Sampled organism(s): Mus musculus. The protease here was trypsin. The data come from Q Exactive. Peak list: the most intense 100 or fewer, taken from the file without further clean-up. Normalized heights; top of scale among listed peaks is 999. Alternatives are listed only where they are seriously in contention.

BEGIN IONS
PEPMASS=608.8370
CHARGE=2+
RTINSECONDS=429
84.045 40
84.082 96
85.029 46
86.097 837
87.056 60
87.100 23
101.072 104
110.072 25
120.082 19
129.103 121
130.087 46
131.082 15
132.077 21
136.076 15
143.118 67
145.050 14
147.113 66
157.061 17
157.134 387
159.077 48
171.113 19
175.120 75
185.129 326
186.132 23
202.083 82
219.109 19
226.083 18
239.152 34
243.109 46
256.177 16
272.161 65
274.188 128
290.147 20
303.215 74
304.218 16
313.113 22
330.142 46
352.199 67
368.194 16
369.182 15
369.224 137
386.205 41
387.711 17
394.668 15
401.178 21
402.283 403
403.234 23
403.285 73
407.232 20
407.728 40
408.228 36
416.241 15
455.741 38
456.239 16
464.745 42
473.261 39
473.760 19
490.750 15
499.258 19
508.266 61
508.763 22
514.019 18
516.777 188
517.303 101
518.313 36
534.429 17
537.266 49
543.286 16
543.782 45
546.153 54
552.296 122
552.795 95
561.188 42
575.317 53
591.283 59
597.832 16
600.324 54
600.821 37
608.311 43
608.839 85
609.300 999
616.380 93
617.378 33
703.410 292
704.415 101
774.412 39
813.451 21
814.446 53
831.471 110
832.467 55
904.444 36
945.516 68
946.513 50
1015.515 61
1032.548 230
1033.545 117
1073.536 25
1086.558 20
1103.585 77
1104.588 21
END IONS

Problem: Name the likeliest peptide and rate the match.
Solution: IASNQSVDVRK (prob. 99%)

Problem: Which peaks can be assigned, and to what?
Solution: 84.05 = Q-NH3 immonium; 84.08 = K-NH3 immonium; 86.10 = L/I immonium; 87.06 = N immonium; 87.10 = L/I immonium M+1; 101.07 = Q immonium; 129.10 = y_1-H2O; 130.09 = y_1-NH3; 131.08 = int. AS-CO; 147.11 = y_1; 157.13 = a_2; 159.08 = int. AS; 185.13 = b_2; 186.13 = b_2 M+1; 202.08 = int. SN; 243.11 = int. NQ; 256.18 = int. VR; 272.16 = b_3; 303.22 = y_2; 304.22 = y_2 M+1; 330.14 = int. SNQ; 368.19 = b_4-H2O; 369.18 = b_4-NH3; 386.21 = b_4; 401.18 = int. ASNQ; 402.28 = y_3; 403.29 = y_3 M+1; 407.23 = y_7-H2O^2; 407.73 = y_7-NH3^2; 408.23 = y_7-NH3^2 M+1; 416.24 = y_7^2; 464.75 = y_8-NH3^2; 473.26 = y_8^2; 473.76 = y_8^2 M+1; 508.27 = y_9-NH3^2; 508.76 = y_9-NH3^2 M+1; 516.78 = y_9^2; 543.29 = y_10-H2O^2; 543.78 = y_10-NH3^2; 552.30 = y_10^2; 552.80 = y_10^2 M+1; 600.32 = precursor-NH3^2; 600.82 = precursor-NH3^2 M+1; 608.84 = precursor^2; 616.38 = y_5; 617.38 = y_5 M+1; 703.41 = y_6; 704.42 = y_6 M+1; 814.45 = y_7-NH3; 831.47 = y_7; 832.47 = y_7 M+1; 945.52 = y_8; 946.51 = y_8 M+1; 1015.52 = y_9-NH3; 1032.55 = y_9; 1033.55 = y_9 M+1; 1086.56 = y_10-NH3; 1103.59 = y_10; 1104.59 = y_10 M+1